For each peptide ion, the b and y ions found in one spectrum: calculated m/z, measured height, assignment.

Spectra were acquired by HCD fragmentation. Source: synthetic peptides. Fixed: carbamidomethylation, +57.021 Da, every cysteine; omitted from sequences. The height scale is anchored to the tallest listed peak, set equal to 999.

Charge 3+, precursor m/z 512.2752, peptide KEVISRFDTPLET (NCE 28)
120.066 999 y1
249.108 90 y2
258.145 30 b2
357.213 50 b3
459.245 20 y4
470.297 20 b4
488.267 100 b8^2
538.790 849 b9^2
587.317 400 b10^2
643.859 929 b11^2
708.380 569 b12^2
975.526 30 b8
1076.573 60 b9

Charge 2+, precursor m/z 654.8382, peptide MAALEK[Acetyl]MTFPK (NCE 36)
147.113 140 y1
203.085 999 b2
244.166 929 y2
274.122 919 b3
387.206 30 b4
391.234 370 y3
397.217 20 y6^2
461.739 10 y7^2
492.282 260 y4
516.249 20 b5
518.281 40 y8^2
623.322 270 y5
686.354 30 b6
793.428 370 y6
922.470 470 y7
1035.554 200 y8
1106.591 210 y9
1177.629 100 y10

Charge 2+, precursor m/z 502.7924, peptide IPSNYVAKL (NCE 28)
132.102 30 y1
211.144 40 b2
260.197 60 y2
331.234 40 y3
430.302 20 y4
437.245 40 b8^2
446.250 999 y8^2
575.282 20 b5
593.366 30 y5
674.351 30 b6
707.409 40 y6
745.388 50 b7
794.441 170 y7
873.483 20 b8
891.493 300 y8

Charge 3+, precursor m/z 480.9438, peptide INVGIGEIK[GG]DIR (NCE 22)
175.119 60 y1
228.134 629 b2
288.203 410 y2
323.188 100 y4^2
327.203 130 b3
379.730 140 y5^2
384.224 80 b4
403.230 140 y3
444.251 30 y6^2
472.762 360 y7^2
497.308 40 b5
529.304 160 y8^2
554.330 10 b6
557.814 689 y9^2
577.314 70 b10^2
607.349 999 y10^2
645.368 160 y4
664.370 589 y11^2
683.372 60 b7
758.452 60 y5
796.456 10 b8
887.495 20 y6
944.516 130 y7
1114.621 50 y9

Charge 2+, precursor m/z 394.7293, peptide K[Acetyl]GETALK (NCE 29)
147.113 669 y1
228.134 250 b2
260.197 330 y2
331.234 160 y3
357.177 250 b3
432.282 210 y4
458.225 90 b4
529.262 140 b5
561.324 180 y5
618.346 999 y6
642.346 40 b6

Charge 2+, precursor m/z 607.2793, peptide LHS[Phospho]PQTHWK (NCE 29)
147.113 150 y1
251.150 999 b2
333.192 230 y2
418.149 290 b3
441.187 100 b7^2
470.251 160 y3
534.227 100 b8^2
550.737 699 y8^2
796.410 979 y6
881.367 150 b7
963.408 420 y7

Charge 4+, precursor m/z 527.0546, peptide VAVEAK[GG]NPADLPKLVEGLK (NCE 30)
147.113 100 y1
171.113 559 b2
260.197 10 y2
270.181 60 b3
317.218 70 y3
356.703 10 b6^2
393.758 10 y7^2
399.224 40 b4
413.725 20 b7^2
427.259 210 y12^3
442.284 180 y8^2
446.261 100 y4
470.261 40 b5
498.826 130 y9^2
545.329 60 y5
545.986 50 y14^3
556.340 120 y10^2
569.665 180 y15^3
591.858 120 y11^2
612.679 70 y16^3
640.385 999 y12^2
645.702 320 y17^3
658.413 70 y6
669.381 160 y18^3
697.406 380 y13^2
712.399 50 b6
786.508 20 y7
818.475 120 y14^2
826.442 30 b7
853.994 220 y15^2
883.561 200 y8
918.515 150 y16^2
996.645 40 y9
1111.672 40 y10
1279.762 50 y12
1393.805 20 y13

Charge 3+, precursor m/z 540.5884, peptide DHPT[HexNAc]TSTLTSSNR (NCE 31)
175.119 20 y1
253.093 999 b2
350.146 20 b3
376.194 40 y3
463.226 160 y4
564.274 270 y5
677.358 80 y6
723.323 20 b12^2
778.405 40 y7
865.437 90 y8
966.485 100 y9

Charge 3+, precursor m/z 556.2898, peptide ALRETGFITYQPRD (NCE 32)
134.045 170 y1
185.128 30 b2
341.230 50 b3
387.199 559 y3
388.208 90 b7^2
495.274 120 b9^2
515.257 390 y4
628.341 240 b6
678.321 639 y5
775.410 999 b7
779.368 869 y6
888.494 230 b8
892.452 120 y7
989.541 90 b9

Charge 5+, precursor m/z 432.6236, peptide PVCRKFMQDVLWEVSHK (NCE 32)
147.113 320 y1
186.106 20 y3^2
197.128 250 b2
235.640 70 y4^2
257.134 30 b4^2
284.172 440 y2
371.204 809 y3
388.188 290 b9^3
393.201 130 y6^2
394.715 80 b6^2
449.743 100 y7^2
460.236 160 b7^2
470.272 629 y4
513.260 80 b4
524.265 230 b8^2
556.790 30 y9^2
581.778 999 b9^2
599.315 619 y5
631.313 370 b10^2
641.355 80 b5
687.855 130 b11^2
785.394 330 y6
788.424 80 b6
898.478 30 y7
919.464 50 b7
1047.523 60 b8
1162.550 40 b9